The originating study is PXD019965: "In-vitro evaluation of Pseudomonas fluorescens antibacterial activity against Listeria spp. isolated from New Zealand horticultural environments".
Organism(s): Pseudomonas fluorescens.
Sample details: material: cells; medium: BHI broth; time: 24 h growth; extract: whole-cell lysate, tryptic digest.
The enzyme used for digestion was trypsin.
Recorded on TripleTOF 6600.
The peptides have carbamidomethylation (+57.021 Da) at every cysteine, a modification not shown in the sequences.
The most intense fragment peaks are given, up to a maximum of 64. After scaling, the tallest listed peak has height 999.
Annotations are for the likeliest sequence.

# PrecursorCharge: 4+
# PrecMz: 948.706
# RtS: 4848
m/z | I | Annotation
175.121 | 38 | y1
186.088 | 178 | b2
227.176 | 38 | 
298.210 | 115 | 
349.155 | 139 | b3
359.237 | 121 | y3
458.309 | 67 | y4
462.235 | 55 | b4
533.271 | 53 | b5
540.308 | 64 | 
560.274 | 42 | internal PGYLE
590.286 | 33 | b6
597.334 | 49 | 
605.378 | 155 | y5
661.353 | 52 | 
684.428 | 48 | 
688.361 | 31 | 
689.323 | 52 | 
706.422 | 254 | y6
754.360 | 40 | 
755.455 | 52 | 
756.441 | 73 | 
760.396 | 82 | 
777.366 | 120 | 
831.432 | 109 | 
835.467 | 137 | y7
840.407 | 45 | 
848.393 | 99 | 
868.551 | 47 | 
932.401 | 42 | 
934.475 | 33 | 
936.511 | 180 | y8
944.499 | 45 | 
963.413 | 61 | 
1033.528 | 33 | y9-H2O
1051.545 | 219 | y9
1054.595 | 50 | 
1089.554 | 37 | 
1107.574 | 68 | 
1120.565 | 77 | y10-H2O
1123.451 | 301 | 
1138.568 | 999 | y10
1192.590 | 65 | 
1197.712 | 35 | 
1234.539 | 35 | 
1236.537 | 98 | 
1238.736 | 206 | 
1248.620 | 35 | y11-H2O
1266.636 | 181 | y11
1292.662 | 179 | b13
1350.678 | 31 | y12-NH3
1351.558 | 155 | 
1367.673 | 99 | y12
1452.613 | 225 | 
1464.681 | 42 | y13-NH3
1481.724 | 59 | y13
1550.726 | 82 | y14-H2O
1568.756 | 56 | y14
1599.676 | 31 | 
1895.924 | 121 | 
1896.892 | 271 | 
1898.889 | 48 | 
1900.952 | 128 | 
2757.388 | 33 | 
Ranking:
* GQYIAGYSAGKPVPGYLEEENSNTQSDTETFVALR (secure)
Theoretical neutral mass: 3790.7962 Da | Bonds covered: 19 of 34 | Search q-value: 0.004 | Precursor neutral mass: 3790.795 Da | Order not shown by the fragments: G1-Q2, Y7-V13, P14-N21, A33-L34